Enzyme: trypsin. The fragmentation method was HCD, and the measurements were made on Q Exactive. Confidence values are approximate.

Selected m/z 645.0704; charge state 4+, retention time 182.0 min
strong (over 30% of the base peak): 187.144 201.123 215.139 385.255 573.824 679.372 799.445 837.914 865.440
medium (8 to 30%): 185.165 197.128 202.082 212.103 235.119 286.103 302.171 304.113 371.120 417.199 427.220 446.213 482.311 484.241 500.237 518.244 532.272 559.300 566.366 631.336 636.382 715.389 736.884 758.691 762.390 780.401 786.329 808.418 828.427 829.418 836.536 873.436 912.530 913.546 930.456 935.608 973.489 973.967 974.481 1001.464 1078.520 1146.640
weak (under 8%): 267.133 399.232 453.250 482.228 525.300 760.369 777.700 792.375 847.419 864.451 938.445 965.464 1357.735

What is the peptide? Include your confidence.
TISTDISNADSDPNPHIWLDPIR
Posterior probability: 99%
Alternative assignments: none

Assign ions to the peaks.
y3: 385.255
y6: 799.445
y7: 912.530
y8^2: 525.300
y9: 1146.640
y9^2: 573.824
y11: 1357.735
y11^2: 679.372
y11^3: 453.250
y12^2: 736.884
y13^2: 780.401
y14^2: 837.914
y15^2: 873.436
y16^2: 930.456
y17^2: 973.967
b2: 215.139
b3: 302.171
b5: 518.244
b6: 631.336
y17-NH3^2: 965.464
b2-H2O: 197.128
b5-H2O: 500.237
a2: 187.144
internal IS: 201.123
internal SN: 202.082
internal PN: 212.103
internal PH: 235.119
internal STD-H2O: 286.103
internal STD: 304.113
internal ISTD: 417.199
internal PNPH: 446.213
internal PNPHI: 559.300
internal PHIWLD: 762.390